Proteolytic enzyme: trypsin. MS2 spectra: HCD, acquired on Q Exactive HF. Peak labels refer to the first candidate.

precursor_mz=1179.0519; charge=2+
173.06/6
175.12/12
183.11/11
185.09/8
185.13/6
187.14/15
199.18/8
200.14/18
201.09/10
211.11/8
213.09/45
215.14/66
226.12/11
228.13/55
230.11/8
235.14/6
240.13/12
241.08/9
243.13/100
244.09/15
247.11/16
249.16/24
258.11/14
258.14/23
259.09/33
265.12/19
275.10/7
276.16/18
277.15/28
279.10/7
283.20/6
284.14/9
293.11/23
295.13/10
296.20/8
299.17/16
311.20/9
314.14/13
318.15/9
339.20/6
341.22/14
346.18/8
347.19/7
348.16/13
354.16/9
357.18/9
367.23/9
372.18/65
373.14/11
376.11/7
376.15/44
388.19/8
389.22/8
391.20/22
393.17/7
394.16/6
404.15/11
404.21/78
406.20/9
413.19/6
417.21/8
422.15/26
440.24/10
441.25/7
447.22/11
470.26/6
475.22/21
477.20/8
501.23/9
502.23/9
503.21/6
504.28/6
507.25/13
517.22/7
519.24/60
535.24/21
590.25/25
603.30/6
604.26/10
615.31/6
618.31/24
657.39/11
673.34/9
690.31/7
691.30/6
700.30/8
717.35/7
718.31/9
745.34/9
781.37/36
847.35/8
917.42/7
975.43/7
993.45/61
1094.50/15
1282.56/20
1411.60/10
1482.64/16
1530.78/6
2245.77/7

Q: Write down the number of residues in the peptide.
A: The peptide is 21 residues long.

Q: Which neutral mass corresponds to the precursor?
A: 2356.089 Da [(m/z − 1.00728) × 2].

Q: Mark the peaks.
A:
y2 +EK 276.16
y3 +A 347.19
y4 +G 404.21
y5 +D 519.24
y6 +V 618.31
y7 +Y 781.37
y9 +PD 993.45
y10 +T 1094.50
y12 +GM 1282.56
y13 +E 1411.60
y14 +A 1482.64
b2 +LE 243.13
b3 +E 372.18
b4 +Y 535.24
y2-H2O 258.14
y5-H2O 501.23
y9-H2O 975.43
b3-H2O 354.16
b4-H2O 517.22
b6-NH3 745.34
a2 215.14
a4 507.25
internal DG 173.06
internal PD-CO 185.09
internal LA 185.13
internal LN-CO 200.14
internal AE 201.09
internal PD 213.09
internal LN 228.13
internal EE-H2O 241.08
internal DGA 244.09
internal YL-CO 249.16
internal AEG 258.11
internal EE 259.09
internal EY-CO 265.12
internal EY-H2O 275.10
internal YL 277.15
internal DY 279.10
internal EY 293.11
internal NLA 299.17
internal TPD 314.14
internal LNL 341.22
internal DGAE 373.14
internal PDY 376.15
internal EYL-H2O 388.19
internal YLN 391.20
internal EEY-H2O 404.15
internal EYL 406.20
internal EEY 422.15
internal PDYV 475.22
internal TPDY 477.20
internal YLNL 504.28
internal PDYVD 590.25

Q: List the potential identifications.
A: LEEYLNLAEGMTPDYVDGAEK (0.99)

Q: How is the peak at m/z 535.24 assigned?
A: The peak at m/z 535.24 comes from b4, that is, the first 4 residues (LEEY), charge 1+.

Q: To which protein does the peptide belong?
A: Cilia- and flagella-associated protein 100 (FAP100, A8I4E9), residues 477 to 497.

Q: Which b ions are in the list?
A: b2, b3 and b4.

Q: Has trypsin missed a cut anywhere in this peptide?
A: No missed sites.